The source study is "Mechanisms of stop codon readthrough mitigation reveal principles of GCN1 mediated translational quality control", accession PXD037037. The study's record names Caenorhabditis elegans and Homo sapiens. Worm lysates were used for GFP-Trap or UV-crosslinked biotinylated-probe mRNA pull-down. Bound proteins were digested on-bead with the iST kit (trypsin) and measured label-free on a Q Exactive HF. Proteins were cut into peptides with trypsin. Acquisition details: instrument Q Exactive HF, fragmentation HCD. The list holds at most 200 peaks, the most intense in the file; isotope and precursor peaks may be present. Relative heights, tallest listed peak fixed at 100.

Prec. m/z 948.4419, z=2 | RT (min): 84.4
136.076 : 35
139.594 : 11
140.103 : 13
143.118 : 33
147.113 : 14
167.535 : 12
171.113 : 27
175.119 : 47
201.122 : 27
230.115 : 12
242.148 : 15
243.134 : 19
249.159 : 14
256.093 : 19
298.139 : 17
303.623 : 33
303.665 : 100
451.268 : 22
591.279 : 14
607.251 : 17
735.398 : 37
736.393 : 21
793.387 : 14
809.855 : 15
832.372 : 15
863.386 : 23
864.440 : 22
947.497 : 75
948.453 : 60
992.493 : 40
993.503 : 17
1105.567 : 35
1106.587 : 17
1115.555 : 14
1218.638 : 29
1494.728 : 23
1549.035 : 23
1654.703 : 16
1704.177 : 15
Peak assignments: none
Call: no confident match